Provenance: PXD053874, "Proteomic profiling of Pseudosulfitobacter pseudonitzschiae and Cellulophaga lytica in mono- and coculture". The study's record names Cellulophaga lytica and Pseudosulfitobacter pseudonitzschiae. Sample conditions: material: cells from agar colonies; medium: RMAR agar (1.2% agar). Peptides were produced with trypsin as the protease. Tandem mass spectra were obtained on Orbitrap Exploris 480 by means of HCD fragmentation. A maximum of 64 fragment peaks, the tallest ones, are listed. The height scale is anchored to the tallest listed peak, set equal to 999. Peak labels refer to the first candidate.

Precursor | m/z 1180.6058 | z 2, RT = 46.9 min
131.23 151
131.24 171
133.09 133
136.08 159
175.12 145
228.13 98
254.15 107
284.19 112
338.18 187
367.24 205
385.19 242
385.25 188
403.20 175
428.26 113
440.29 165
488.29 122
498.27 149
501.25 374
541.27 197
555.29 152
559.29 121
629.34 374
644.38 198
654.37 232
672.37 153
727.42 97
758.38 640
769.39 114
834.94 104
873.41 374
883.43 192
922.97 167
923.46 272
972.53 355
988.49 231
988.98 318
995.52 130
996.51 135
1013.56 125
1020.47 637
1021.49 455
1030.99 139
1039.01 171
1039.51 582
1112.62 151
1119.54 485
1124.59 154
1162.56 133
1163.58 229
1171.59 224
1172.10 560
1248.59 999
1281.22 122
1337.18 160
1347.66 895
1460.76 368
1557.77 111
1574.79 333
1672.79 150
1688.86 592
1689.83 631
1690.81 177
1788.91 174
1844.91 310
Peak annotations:
m/z 1248.59: y9
m/z 1347.66: y10
m/z 758.38: y5
m/z 1020.47: y7
m/z 1688.86: y13
m/z 1172.10: p-NH3++
m/z 1119.54: y8
m/z 629.34: y4
m/z 501.25: y3
m/z 873.41: y6
m/z 1460.76: y11
m/z 1574.79: y12
m/z 988.98: y16++ isotope
m/z 1844.91: y15
m/z 923.46: y15++ isotope
m/z 654.37: b7-H2O
m/z 988.49: y16++
m/z 1171.59: p-H2O++
m/z 367.24: b4-H2O
m/z 644.38: a7
m/z 883.43: b9-NH3
m/z 385.25: b4
m/z 338.18: y2
m/z 403.20: int(GLTM)
m/z 1039.01: y17++
m/z 922.97: y15++
m/z 136.08: immonium Y
m/z 672.37: b7
m/z 555.29: b6-H2O
m/z 1112.62: b11
m/z 498.27: b5-H2O
m/z 175.12: y1
m/z 996.51: b10-NH3
m/z 995.52: b10-H2O
m/z 1013.56: b10
m/z 769.39: b8-NH3
m/z 284.19: b3
m/z 1557.77: y12-NH3
m/z 228.13: int(NL)
Top candidate: IGLTMGVNNLVEVFDEKYYR
Conf.: 99%
Monoisotopic mass: 2359.1882 Da
Precursor mass error: +3.7 ppm
Matched intensity: 69%
Backbone bonds with an ion: 16 of 19